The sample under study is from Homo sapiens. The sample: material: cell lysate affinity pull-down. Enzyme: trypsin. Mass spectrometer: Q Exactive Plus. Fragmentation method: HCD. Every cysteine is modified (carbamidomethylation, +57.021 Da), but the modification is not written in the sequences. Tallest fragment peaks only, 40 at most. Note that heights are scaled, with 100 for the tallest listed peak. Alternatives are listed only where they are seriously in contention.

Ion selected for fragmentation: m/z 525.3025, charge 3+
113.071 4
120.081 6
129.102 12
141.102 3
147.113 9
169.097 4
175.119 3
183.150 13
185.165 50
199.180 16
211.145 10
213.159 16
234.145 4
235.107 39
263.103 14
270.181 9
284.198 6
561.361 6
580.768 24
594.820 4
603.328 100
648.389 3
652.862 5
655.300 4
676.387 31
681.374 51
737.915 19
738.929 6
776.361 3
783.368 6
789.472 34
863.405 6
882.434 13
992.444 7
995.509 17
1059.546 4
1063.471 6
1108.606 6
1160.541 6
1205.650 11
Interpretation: VLGVPIIVQASQAEK plus a sodium ion in place of a proton (+21.982 Da), site not determined
Probability: 90%
Source protein: RNA-binding protein 39 (RBM39, Q14498)
Protein positions: 218-232
Taxon: Homo sapiens
Neutral mass: 1572.886 Da
Marked peaks: 147.113 = y1 | 655.300 = y6 | 783.368 = y7 | 882.434 = y8 | 995.509 = y9 | 1108.606 = y10 | 1205.650 = y11 | 603.328 = y11^2+ | 652.862 = y12^2+ | 681.374 = y13^2+ | 737.915 = y14^2+ | 213.159 = b2 | 270.181 = b3 | 129.102 = y1-18 | 594.820 = y11-17^2+ | 185.165 = a2 | 183.150 = internal PI-28 | 211.145 = internal PI